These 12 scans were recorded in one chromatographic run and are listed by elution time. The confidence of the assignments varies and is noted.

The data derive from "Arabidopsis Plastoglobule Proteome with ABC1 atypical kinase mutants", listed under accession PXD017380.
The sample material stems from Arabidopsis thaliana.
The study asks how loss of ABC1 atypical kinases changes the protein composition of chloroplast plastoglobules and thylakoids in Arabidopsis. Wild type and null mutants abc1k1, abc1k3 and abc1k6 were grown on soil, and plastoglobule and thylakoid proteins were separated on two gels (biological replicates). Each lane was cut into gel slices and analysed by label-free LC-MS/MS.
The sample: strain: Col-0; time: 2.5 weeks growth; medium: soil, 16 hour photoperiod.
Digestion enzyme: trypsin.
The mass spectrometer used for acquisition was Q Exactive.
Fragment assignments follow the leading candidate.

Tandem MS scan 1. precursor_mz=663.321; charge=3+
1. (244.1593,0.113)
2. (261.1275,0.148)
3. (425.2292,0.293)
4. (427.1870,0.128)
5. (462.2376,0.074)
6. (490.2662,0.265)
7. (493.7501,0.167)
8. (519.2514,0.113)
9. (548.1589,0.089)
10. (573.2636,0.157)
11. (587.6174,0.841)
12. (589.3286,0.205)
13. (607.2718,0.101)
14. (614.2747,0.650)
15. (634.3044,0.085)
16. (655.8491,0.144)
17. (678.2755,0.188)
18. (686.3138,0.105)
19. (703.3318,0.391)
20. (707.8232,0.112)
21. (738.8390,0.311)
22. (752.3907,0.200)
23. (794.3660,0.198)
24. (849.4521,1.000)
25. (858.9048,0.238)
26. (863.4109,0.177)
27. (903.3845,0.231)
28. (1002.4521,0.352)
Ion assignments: 490.27 y5, 589.33 y6, 752.39 y7, 849.45 y8, 425.23 y8++, 655.85 y12++, 587.62 y16+++, 678.28 b6, 903.38 b8, 1002.45 b9
Best hit: INPDVDPQVHPYVATGNK with an aluminium ion in place of three protons (+23.958 Da); the site is not settled
Probability correct: 0.40

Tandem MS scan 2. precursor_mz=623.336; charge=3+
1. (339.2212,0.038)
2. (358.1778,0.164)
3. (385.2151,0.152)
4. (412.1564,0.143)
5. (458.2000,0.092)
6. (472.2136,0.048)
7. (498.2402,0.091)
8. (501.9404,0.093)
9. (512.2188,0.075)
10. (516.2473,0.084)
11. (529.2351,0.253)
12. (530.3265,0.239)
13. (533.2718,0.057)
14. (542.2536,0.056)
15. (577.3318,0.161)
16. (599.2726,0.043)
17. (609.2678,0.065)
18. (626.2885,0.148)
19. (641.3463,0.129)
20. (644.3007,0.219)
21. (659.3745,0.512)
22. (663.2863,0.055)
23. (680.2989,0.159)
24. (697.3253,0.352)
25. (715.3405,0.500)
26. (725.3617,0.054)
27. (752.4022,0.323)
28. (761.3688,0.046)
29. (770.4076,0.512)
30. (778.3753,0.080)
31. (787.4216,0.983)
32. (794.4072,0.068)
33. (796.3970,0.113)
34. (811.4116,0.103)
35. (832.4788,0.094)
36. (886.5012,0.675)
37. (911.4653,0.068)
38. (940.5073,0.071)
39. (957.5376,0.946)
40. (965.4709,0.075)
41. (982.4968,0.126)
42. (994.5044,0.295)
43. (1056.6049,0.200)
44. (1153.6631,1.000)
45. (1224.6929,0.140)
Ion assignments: 530.33 y5, 659.37 y6, 787.42 y7, 886.50 y8, 957.54 y9, 1056.60 y10, 1153.66 y11, 577.33 y11++, 1224.69 y12, 516.25 b5, 644.30 b6, 715.34 b7, 911.47 b9, 982.50 b10, 770.41 y7-NH3, 385.22 y7-H2O++, 940.51 y9-NH3, 498.24 b5-H2O, 626.29 b6-H2O, 697.33 b7-H2O, 965.47 b10-NH3, 458.20 int QNSQ
Best hit: VSQNSQAPVAVQENGLVK
Probability correct: 0.99

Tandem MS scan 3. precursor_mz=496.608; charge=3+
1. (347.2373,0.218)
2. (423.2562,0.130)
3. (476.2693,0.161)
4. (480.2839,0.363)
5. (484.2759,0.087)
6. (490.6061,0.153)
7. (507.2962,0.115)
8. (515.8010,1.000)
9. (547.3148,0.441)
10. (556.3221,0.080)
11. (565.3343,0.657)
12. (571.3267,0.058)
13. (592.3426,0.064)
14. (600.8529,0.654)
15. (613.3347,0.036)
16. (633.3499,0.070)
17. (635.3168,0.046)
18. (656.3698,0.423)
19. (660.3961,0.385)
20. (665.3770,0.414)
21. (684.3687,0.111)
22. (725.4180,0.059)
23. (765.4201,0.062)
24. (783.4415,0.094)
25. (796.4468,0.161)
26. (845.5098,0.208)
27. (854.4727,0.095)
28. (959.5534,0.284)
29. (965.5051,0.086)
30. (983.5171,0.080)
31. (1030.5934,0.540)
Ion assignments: 476.27 y4, 547.31 y5, 660.40 y6, 845.51 y7, 423.26 y7++, 959.55 y8, 480.28 y8++, 1030.59 y9, 515.80 y9++, 565.33 y10++, 600.85 y11++, 665.38 y12++, 556.32 y10-H2O++, 592.34 y11-NH3++, 656.37 y12-H2O++, 490.61 precursor-H2O+++
Best hit: GTEAVANK[Carbamidomethyl]LAELSK
Probability correct: 0.90

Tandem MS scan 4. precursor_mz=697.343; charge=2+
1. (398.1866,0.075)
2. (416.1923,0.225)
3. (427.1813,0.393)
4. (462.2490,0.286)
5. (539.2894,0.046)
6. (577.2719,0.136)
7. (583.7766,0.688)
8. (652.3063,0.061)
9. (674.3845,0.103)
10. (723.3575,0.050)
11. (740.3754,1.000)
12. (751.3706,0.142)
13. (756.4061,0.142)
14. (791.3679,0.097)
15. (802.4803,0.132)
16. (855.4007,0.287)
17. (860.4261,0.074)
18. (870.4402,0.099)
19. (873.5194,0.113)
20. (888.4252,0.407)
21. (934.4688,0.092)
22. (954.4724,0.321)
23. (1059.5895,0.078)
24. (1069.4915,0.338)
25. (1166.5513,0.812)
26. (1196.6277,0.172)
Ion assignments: 416.19 y3, 740.38 y6, 855.40 y7, 954.47 y8, 1069.49 y9, 1166.55 y10, 583.78 y10++, 539.29 b5, 751.37 b7, 398.19 y3-H2O, 723.36 y6-NH3, 427.18 int PDVD, 462.25 int PQVH
Best hit: INPDVDPQVHPY
Probability correct: 0.99

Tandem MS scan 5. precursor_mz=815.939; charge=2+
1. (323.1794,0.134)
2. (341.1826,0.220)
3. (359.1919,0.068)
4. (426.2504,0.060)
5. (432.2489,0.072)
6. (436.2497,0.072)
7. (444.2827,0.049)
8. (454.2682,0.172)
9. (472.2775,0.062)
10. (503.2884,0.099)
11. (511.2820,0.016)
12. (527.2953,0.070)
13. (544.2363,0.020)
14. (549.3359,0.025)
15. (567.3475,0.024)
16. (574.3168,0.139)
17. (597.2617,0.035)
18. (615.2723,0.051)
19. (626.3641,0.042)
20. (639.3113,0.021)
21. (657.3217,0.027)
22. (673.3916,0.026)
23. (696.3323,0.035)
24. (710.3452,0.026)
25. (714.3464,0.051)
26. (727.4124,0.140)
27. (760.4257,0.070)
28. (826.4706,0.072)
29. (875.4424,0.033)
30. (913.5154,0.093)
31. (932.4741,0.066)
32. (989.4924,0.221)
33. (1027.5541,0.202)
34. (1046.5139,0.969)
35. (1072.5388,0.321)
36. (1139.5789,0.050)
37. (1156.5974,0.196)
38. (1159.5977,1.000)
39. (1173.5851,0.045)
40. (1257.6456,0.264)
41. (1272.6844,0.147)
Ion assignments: 432.25 y3, 503.29 y4, 574.32 y5, 673.39 y6, 760.43 y7, 875.44 y8, 932.47 y9, 989.49 y10, 1046.51 y11, 1159.60 y12, 1272.68 y13, 359.19 b4, 472.28 b5, 341.18 b4-H2O, 454.27 b5-H2O, 567.35 b6-H2O, 444.28 a5
Best hit: GVTTIIGGGDSVAAVE[Carbamidomethyl]K
Probability correct: 0.40
Other candidates: GVTTIIGGGDSVAAVEK[Carbamidomethyl] - 0.30

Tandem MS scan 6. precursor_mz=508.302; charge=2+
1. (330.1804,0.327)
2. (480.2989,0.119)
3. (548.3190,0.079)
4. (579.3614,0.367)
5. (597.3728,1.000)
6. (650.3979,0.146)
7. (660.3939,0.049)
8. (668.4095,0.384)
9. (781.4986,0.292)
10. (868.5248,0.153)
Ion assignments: 597.37 y5, 668.41 y6, 781.50 y7, 868.52 y8, 330.18 b3-H2O
Best hit: FSLAP[Oxidation]LVPR
Probability correct: 0.35
Other candidates: FSLAPLVP[Oxidation]R - 0.35

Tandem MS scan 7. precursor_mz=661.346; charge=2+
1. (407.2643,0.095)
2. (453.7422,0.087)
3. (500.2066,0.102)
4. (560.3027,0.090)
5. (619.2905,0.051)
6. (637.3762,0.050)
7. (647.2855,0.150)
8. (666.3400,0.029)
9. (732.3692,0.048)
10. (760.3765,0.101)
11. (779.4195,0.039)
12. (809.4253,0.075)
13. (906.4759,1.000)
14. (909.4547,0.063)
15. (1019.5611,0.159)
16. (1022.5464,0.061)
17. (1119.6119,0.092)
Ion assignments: 407.26 y3, 637.38 y5, 809.43 y7, 906.48 y8, 453.74 y8++, 1019.56 y9, 647.29 int PGDMVF
Best hit: SSQLPGDMVFIK
Probability correct: 0.90

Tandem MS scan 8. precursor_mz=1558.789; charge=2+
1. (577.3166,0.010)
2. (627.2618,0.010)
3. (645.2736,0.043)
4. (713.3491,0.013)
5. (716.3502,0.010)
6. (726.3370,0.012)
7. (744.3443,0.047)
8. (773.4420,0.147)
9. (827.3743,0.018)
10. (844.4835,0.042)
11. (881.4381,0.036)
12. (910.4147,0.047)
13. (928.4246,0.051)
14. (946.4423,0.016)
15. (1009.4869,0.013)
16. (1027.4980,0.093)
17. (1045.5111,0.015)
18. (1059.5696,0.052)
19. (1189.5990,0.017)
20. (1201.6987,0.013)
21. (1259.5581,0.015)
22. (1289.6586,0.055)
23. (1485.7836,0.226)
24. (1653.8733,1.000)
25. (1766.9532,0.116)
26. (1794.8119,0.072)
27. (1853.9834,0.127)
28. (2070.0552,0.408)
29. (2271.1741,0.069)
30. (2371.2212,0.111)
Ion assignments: 577.32 y5, 773.44 y7, 844.48 y8, 1059.57 y10, 1289.66 y12, 1485.78 y14, 1653.87 y16, 1766.95 y17, 1853.98 y18, 2070.06 y20, 2371.22 y23, 645.27 b6, 744.34 b7, 946.44 b9, 1045.51 b10, 627.26 b6-H2O, 726.34 b7-H2O, 827.37 b8-H2O, 928.42 b9-H2O, 1027.50 b10-H2O, 716.35 a7
Best hit: AVESEEVTTVSESLPAPVTESQAPVEVTTK isolated at M+2
Probability correct: 0.90

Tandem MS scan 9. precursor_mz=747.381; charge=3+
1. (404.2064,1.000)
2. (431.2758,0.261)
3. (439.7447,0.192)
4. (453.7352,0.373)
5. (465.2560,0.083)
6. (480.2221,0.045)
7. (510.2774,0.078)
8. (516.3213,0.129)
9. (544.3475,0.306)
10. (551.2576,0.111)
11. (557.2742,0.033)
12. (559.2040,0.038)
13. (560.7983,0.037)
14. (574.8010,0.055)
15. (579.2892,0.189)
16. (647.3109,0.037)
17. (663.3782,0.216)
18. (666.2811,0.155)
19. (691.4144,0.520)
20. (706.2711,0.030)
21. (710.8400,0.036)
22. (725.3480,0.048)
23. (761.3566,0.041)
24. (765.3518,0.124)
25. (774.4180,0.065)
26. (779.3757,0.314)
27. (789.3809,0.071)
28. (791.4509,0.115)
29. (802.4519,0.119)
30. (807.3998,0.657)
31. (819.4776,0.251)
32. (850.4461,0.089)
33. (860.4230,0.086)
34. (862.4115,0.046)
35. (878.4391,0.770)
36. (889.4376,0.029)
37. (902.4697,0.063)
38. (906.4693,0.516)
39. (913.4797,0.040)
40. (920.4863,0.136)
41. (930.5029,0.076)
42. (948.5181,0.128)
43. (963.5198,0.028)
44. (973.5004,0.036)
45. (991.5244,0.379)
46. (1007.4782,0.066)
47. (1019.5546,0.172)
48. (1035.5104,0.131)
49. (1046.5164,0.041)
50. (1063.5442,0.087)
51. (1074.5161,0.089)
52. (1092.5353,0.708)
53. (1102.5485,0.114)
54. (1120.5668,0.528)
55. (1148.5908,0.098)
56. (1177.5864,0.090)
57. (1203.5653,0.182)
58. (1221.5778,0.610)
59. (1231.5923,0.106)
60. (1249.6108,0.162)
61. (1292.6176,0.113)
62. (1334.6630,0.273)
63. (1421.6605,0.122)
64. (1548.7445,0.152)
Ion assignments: -
Best hit: unidentified

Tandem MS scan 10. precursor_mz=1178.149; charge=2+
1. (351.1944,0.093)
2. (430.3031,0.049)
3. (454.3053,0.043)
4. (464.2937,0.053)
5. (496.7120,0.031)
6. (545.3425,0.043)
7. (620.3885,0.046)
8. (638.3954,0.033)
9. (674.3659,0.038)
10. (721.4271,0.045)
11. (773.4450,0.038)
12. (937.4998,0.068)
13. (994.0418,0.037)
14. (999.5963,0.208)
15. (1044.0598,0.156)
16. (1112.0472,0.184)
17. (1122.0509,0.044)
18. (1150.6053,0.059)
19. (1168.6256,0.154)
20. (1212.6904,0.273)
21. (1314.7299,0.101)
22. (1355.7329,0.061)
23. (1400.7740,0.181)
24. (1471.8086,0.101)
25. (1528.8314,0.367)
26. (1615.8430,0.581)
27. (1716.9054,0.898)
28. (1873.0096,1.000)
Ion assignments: 430.30 y4, 545.34 y5, 674.37 y6, 773.45 y7, 1212.69 y11, 1400.77 y13, 1471.81 y14, 1528.83 y15, 1615.84 y16, 1716.91 y17, 1873.01 y19, 1044.06 y21++, 638.40 b7, 464.29 b5-H2O, 620.39 b7-H2O, 721.43 b8-H2O, 1168.63 precursor-H2O++
Best hit: GPITIGVTSGASTPDKVVEDALVK isolated at M+1
Probability correct: 0.90

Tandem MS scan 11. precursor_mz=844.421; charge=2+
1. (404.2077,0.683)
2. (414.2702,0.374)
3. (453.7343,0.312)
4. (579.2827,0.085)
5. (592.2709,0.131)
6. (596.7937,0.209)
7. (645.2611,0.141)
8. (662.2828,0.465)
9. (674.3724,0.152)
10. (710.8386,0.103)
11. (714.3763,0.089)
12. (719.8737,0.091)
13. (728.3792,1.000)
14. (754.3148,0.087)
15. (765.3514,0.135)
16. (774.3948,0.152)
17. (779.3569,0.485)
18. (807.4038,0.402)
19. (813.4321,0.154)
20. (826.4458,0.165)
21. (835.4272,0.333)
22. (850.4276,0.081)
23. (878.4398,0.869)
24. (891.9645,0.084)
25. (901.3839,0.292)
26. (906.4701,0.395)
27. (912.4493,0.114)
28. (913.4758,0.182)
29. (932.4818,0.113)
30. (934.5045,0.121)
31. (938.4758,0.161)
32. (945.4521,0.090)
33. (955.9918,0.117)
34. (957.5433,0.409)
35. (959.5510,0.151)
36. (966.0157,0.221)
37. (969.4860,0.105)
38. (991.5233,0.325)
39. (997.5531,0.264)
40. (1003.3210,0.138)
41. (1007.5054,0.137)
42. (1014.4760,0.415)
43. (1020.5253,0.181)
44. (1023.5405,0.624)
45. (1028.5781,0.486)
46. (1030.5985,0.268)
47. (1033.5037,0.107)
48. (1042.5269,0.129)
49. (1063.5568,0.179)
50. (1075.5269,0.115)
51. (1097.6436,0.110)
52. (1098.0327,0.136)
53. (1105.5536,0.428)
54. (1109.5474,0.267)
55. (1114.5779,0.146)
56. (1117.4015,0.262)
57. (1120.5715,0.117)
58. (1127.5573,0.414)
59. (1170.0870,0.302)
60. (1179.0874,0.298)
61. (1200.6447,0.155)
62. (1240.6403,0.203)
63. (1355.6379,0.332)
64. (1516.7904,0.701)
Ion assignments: 674.37 y6, 1063.56 y9, 1200.64 y10, 728.38 y13++, 754.31 b7, 901.38 b8, 1014.48 b9, 1127.56 b10, 1240.64 b11, 719.87 y13-NH3++, 1109.55 b10-H2O, 835.43 precursor-H2O++
Best hit: [Formyl]-GFPGTHEFLLLDEGK
Probability correct: 0.75

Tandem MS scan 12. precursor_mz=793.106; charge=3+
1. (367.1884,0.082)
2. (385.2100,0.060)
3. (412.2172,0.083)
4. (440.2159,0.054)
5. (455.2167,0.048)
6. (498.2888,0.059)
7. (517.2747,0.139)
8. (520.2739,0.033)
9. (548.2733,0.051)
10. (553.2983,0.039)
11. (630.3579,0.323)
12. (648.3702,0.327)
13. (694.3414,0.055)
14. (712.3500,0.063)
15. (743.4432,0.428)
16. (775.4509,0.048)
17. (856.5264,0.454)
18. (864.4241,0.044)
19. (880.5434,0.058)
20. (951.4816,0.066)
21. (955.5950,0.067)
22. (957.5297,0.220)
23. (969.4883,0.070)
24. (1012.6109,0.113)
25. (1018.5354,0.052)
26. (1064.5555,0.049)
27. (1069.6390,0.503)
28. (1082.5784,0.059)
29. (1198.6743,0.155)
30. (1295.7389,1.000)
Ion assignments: 517.27 y4, 630.36 y5, 743.44 y6, 856.53 y7, 955.60 y8, 1012.61 y9, 1069.64 y10, 1198.67 y11, 1295.74 y12, 648.37 y12++, 712.35 b7, 969.49 b10, 1082.58 b11, 694.34 b7-H2O, 951.48 b10-H2O, 1064.56 b11-H2O, 440.22 int PEGGV, 455.22 int PEVE, 553.30 int PEGGVL
Best hit: GPEVESLVASLPEGGVLLLENVR
Probability correct: 0.99